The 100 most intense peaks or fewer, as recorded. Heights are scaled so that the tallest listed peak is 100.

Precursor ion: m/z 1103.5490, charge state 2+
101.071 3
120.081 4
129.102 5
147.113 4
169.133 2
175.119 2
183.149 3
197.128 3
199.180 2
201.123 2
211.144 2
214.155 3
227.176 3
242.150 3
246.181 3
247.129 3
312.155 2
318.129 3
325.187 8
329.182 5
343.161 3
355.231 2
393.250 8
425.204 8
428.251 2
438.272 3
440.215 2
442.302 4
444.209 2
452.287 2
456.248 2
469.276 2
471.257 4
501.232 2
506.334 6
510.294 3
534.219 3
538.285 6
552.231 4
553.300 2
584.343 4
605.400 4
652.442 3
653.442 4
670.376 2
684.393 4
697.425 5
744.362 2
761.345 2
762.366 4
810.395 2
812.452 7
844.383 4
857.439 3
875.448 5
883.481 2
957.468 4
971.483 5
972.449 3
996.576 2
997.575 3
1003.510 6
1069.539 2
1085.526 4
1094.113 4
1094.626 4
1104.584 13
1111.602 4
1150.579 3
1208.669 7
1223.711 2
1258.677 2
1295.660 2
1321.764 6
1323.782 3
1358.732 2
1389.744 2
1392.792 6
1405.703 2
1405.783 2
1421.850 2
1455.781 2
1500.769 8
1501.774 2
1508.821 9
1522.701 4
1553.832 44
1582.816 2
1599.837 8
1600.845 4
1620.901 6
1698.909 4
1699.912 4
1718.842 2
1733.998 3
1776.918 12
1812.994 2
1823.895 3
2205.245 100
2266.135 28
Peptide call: TTDFSPILQFEQDPVQILD
Confidence: fairly confident, 90%
Modified residues: none; Precursor error: -0.3 ppm; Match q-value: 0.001; Neutral mass: 2205.083 Da; Termini: one end was not made by the enzyme; Order taken from the database: T1-D3, F4-S5, P6-I7, E11-D13, P14-V15, Q16-I17, L18-D19
Interpreted peaks: b9 = 1003.510, b8 = 875.448, immonium F = 120.081, b5 = 552.231, y6 = 684.393, b7 = 762.366, b13 = 1522.701, immonium Q = 101.071, b8-H2O = 857.439, b10 = 1150.579, y2 = 247.129, b5-H2O = 534.219, b3 = 318.129, b15 = 1718.842, b7-H2O = 744.362

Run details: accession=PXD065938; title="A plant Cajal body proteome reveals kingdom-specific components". Source organism: Nicotiana benthamiana. Sample details: material: leaf nuclear fractions and isolated Cajal bodies; extract: fluorescence-activated sorted nuclei and particles, crosslink reversed; method: label-free, Orbitrap Exploris 480, top20 HCD; pooled peak list. Proteins were subjected to digestion with trypsin. Fragments with a clear isotope pattern were recalculated as singly charged ions.